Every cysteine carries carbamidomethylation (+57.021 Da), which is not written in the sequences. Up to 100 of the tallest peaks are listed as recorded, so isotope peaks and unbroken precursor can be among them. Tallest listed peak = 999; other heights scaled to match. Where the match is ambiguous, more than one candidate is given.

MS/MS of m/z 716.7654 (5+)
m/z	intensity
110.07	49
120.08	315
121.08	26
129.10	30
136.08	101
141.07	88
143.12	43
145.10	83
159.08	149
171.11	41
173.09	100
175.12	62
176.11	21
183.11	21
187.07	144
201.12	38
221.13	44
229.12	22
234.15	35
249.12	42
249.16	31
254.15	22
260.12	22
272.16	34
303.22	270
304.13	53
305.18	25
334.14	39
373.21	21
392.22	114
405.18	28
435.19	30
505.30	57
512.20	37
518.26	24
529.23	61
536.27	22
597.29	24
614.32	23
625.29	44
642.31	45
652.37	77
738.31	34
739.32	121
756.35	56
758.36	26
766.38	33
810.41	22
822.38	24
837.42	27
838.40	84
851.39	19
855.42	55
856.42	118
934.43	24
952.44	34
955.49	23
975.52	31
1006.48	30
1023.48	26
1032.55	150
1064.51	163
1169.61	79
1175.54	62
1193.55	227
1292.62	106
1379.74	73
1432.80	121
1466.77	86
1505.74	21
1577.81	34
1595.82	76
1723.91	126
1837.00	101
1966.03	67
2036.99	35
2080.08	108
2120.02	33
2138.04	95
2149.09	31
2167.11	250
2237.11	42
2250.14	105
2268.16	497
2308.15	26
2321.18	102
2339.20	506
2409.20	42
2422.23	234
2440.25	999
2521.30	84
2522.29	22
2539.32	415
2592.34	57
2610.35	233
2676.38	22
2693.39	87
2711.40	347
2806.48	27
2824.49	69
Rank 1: GEFTGTYITAVTATSNEIKESPLHGTQNTIN(deam)KR
Conf.: 75%
Lower-ranked matches: GEFTGTYITAVTATSNEIKESPLHGTQ(deam)NTINKR 10%; GEFTGTYITAVTATSNEIKESPLHGTQN(deam)TINKR 10%
The peaks do not settle the modification site.
Protein's organism: Gallus gallus | Measured neutral mass: 3578.791 Da
Peak labels (top candidate): 2440.25: y22; 2339.20: y21; 2268.16: y20; 2539.32: y23; 2711.40: y25; 120.08: imm F; 303.22: y2; 2167.11: y19; 2422.23: y22-H2O; 2610.35: y24; 1032.55: y9; 159.08: a2; 187.07: b2; 1723.91: y15; 2080.08: y18; 2250.14: y20-H2O; 2321.18: y21-H2O; 136.08: imm Y; 1837.00: y16; 173.09: int. TA; 2693.39: y25-H2O; 1466.77: y13; 2521.30: y23-H2O; 145.10: int. TA-CO; 1169.61: y10; 1595.82: y14; 1379.74: y12; 2824.49: y26; 1966.03: y17; 175.12: y1; 2592.34: y24-H2O; 110.07: imm H; 221.13: int. FT-CO; 143.12: int. AV-CO; 249.12: int. FT; 171.11: int. AV; 334.14: b3; 201.12: int. VT; 272.16: int. TAV; 738.31: b7-H2O; 952.44: b9-H2O; 1577.81: y14-H2O; 2149.09: y19-H2O; 975.52: y8; 435.19: b4; 2806.48: y26-H2O; 121.08: imm F 13C; 1023.48: b10-H2O; 2522.29: y23-H2O 13C; 229.12: int. IN(deam); 254.15: int. TAV-H2O; 260.12: int. TGT; 373.21: int. TAVT; 183.11: int. VT-H2O; 851.39: b8-H2O

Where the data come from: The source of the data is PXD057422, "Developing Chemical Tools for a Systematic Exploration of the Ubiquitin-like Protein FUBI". Species sampled: Homo sapiens. Recorded for this sample: strain: HEK293T; material: cell lysate pulldown; extract: neutravidin affinity pulldown. Proteolysis was carried out with trypsin. What were the spectra measured on? Orbitrap Exploris 480. The software merged each recognised isotope cluster into one peak at charge 1.